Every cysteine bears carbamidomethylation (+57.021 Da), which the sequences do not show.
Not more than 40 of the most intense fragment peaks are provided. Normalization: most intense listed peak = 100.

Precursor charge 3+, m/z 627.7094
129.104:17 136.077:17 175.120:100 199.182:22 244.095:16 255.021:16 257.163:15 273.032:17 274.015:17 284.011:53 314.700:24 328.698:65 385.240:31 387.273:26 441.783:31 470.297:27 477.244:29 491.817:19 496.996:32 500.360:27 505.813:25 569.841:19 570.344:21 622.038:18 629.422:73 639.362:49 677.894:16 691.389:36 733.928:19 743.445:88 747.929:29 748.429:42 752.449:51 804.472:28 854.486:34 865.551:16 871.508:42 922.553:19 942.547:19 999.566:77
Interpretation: RRLTELLGAQDGALLVR (prob. 99%)
Modified residues: none
Explained intensity: 72%
Backbone bonds with an ion: 11 of 16
Taxon: Homo sapiens
Precursor neutral mass: 1880.106 Da
Identified fragments:
175.12: y1
743.45: y7
999.57: y10
328.70: b5++
752.45: b6-NH3
639.36: b5-NH3
748.43: b14++ iso1
871.51: y8
691.39: b13++
854.49: y8-NH3
441.78: b7++
385.24: b6++
747.93: b14++
804.47: b15++
470.30: b8++
500.36: y4
387.27: y3
505.81: b9++
570.34: b10++ iso1
922.55: b8-NH3
942.55: y9
569.84: b10++
622.04: precursor-NH3+++
244.10: internal QD
677.89: y13++
257.16: y2-NH3

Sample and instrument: Sample origin: Homo sapiens. The peptides come from proteins digested with trypsin. MS/MS fragmentation: HCD.